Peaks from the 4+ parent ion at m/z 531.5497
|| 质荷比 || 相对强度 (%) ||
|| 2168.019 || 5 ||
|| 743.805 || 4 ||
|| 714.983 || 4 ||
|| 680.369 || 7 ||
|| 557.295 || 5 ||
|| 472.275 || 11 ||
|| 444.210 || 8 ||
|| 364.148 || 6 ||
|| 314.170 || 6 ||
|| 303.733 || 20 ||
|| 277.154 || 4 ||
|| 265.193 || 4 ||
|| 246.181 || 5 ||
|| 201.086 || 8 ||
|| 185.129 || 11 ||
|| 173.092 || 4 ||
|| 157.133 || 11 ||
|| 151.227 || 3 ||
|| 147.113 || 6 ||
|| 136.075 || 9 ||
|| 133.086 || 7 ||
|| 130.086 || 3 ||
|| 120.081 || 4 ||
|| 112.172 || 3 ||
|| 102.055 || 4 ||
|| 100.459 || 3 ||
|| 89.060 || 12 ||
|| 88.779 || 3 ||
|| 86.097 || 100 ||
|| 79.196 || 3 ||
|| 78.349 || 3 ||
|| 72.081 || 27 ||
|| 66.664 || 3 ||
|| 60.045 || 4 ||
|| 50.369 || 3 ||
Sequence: SGVAEIIALAEYLLAHPEVK (0.90)
Mods: none
Molecular formula: C98H159N23O29
Monoisotopic mass: 2122.1674 Da
Explained intensity: 74%
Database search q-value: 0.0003
From protein: Peptidase T (pepT, A0ABN9YQ02)
Residues: 148-167
Organism: Fructobacillus tropaeoli
Precursor neutral mass: 2122.170 Da
Residues the ladder does not order: S1-E5, I7-L14, A15-H16, P17-E18
Matched peaks: 60.045 -> a1 | 72.081 -> immonium V | 86.097 -> immonium L/I | 102.055 -> immonium E | 130.086 -> y1-NH3 | 136.075 -> immonium Y | 147.113 -> y1 | 157.133 -> int(IA-CO) | 173.092 -> int(AE-CO) | 185.129 -> int(IA) | 201.086 -> int(AE) | 246.181 -> y2 | 277.154 -> int(YL) | 314.170 -> int(AEI) | 364.148 -> int(AEY) | 444.210 -> b5 | 472.275 -> y4 | 557.295 -> b6 | 680.369 -> y6

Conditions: The specimen is from Fructobacillus tropaeoli. The study examines how the lactic acid bacterium Fructobacillus tropaeoli CRL 2034 makes selenoproteins. Cells were grown with 0 or 5 ppm selenium, and their cell-free extracts were separated by size-exclusion chromatography with selenium detection by ICP-MS. The main selenium peak was then digested and analysed by shotgun proteomics. The sample was digested using trypsin. The measurements used Q Exactive HF as the mass spectrometer and HCD for fragmentation.